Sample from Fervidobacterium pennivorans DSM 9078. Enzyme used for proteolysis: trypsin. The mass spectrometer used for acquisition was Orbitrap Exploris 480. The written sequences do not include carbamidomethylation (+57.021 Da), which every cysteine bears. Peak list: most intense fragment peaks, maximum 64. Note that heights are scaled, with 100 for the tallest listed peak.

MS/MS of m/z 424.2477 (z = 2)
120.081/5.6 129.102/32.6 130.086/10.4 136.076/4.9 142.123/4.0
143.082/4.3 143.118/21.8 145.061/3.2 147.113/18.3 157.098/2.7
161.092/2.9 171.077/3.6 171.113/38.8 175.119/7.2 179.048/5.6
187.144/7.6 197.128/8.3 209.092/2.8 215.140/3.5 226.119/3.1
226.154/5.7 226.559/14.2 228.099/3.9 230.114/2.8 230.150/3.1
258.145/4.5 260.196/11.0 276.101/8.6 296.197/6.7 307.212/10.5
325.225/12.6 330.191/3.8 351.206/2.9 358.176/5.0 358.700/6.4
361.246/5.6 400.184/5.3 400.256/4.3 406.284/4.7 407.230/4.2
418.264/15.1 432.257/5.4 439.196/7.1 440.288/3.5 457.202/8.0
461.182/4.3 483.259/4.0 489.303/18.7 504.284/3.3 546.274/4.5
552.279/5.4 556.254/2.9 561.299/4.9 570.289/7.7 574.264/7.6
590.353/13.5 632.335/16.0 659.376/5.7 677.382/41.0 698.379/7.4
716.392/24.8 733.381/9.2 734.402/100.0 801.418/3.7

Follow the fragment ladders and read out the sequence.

The uncharged mass of the precursor at m/z 424.2477 (2+) is 846.481 Da.

From the C-terminus, the y series, with water plus one proton (19.018) as its origin:
y1 147.113: +128.095 = K
y2 260.196: +113.083 = L/I
y3 361.246: +101.050 = T
y4 418.264: +57.018 = G
y5 489.303: +71.039 = A
y6 590.353: +101.050 = T
y7 677.382: +87.029 = S
y8 734.402: +57.020 = G
Delta mass, final y ion to intact peptide (MH+): 113.09 = L/I

The b series is read from the N-terminus and starts from a proton (1.007):
b2 171.113: +170.106 = a gap that could be A + V, or G + L/I
b3 258.145: +87.032 = S

Match = LGSTAGTIK, mass (calc.) = 846.481 Da. The masses do not tell L from I, so that choice is not read from the ladders.

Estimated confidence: 0.99
Fragment annotation: y1 +K (147.113); y2 +I (260.196); y3 +T (361.246); y4 +G (418.264); y5 +A (489.303); y6 +T (590.353); y7 +S (677.382); y8 +G (734.402); b2 +LG (171.113); b3 +S (258.145); y1-H2O (129.102); y1-NH3 (130.086); y4-H2O (400.256); y7-H2O (659.376); y7-H2O++ (330.191); y8-H2O (716.392); y8-H2O++ (358.700); b7-H2O (570.289); a2 (143.118); a3 (230.150); int(GS) (145.061); int(TI-CO) (187.144); int(TI-H2O) (197.128); int(TI) (215.140); int(TAG) (230.114)